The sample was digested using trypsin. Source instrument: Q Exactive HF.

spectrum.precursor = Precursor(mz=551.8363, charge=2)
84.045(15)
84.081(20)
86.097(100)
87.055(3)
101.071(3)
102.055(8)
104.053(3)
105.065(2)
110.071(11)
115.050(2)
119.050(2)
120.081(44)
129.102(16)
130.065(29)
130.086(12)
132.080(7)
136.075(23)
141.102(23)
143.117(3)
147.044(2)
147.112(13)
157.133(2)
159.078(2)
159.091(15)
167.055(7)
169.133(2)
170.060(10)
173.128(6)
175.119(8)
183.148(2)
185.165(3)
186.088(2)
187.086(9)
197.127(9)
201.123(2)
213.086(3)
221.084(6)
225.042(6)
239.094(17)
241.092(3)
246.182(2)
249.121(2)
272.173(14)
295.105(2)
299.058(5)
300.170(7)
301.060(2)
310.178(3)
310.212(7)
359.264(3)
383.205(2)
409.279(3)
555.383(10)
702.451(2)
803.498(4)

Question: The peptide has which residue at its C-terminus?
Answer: Lysine, K.

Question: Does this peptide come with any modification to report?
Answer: The answer is no.

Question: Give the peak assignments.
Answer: 86.097 [imm L/I] | 120.081 [imm F] | 84.081 [imm K-NH3] | 129.102 [y1-H2O] | 159.091 [imm W] | 272.173 [a2] | 147.112 [y1] | 130.086 [y1-NH3] | 555.383 [y5] | 197.127 [internal-PV] | 310.212 [internal-PVL] | 300.170 [b2] | 803.498 [y7] | 359.264 [y3] | 409.279 [internal-PVLV] | 169.133 [internal-PV-CO] | 246.182 [y2] | 702.451 [y6] | 249.121 [internal-TF] | 383.205 [b3-H2O]

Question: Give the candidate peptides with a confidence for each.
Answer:
- LWTFPVLVK (0.99)

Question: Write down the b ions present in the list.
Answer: b2.

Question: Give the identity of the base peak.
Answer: m/z 86.097 corresponds to imm L/I, i.e. the immonium ion of leucine or isoleucine.

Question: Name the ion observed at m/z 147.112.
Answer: You are looking at y1 at m/z 147.112, which corresponds to the last residue (K), charge 1+.

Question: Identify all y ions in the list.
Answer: y1, y2, y3, y5, y6 and y7.